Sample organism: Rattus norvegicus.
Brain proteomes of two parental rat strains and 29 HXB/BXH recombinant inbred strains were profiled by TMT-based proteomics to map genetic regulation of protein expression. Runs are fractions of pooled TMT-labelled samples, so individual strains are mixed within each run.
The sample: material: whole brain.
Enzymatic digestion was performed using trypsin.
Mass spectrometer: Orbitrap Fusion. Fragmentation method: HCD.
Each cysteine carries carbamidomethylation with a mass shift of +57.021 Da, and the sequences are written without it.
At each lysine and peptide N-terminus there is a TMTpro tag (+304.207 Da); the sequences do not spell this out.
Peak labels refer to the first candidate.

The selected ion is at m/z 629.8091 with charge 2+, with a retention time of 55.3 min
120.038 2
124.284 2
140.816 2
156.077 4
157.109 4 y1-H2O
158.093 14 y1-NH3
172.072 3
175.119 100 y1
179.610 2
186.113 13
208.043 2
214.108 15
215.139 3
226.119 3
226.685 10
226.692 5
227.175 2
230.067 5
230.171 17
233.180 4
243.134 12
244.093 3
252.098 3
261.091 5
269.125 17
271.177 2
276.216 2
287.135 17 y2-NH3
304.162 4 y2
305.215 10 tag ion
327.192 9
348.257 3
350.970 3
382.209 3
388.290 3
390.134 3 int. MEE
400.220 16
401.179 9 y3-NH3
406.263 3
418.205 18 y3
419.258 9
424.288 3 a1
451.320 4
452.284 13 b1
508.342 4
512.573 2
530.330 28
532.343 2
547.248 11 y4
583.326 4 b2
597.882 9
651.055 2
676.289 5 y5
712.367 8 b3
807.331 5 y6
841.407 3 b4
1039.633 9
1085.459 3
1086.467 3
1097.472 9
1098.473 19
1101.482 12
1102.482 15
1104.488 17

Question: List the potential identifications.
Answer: FMEENER
Certainty: confident, 99%

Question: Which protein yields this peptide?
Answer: B-cell receptor-associated protein (Bcap29, Q5XIU4), residues 151 to 157.

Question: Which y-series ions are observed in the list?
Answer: y1, y2, y3, y4, y5 and y6.